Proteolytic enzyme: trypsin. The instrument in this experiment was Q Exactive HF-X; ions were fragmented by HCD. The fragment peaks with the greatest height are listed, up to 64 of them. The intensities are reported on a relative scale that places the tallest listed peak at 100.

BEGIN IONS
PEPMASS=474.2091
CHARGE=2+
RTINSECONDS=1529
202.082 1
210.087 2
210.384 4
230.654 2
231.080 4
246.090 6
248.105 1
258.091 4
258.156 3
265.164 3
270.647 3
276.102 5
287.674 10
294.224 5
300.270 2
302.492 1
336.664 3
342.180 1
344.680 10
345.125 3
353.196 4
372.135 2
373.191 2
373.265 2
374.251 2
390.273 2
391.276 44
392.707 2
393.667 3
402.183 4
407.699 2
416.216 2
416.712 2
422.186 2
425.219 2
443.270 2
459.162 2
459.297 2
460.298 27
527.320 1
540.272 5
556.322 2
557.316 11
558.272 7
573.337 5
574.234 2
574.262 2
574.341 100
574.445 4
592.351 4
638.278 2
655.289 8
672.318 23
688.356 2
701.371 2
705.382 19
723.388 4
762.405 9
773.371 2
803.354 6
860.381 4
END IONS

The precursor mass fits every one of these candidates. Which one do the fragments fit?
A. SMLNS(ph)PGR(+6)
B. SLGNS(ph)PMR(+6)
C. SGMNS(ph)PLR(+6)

Answer: C, SGMNS(ph)PLR(+6). Series b and y, matched ions: 1 for A, 1 for B and 9 for C.

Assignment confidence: 99%
Ion assignments:
294.224,y2
391.276,y3
558.272,y4
672.318,y5
336.664,y5++
803.354,y6
402.183,y6++
860.381,y7
276.102,b3
373.265,y3-H2O
374.251,y3-NH3
460.298,y4-H3PO4
230.654,y4-H3PO4++
574.341,y5-H3PO4
655.289,y5-NH3
287.674,y5-H3PO4++
705.382,y6-H3PO4
353.196,y6-H3PO4++
393.667,y6-NH3++
762.405,y7-H3PO4
422.186,y7-NH3++
258.091,b3-H2O
372.135,b4-H2O
459.162,b5-H3PO4
248.105,a3
425.219,prec-H3PO4++
246.090,internal MN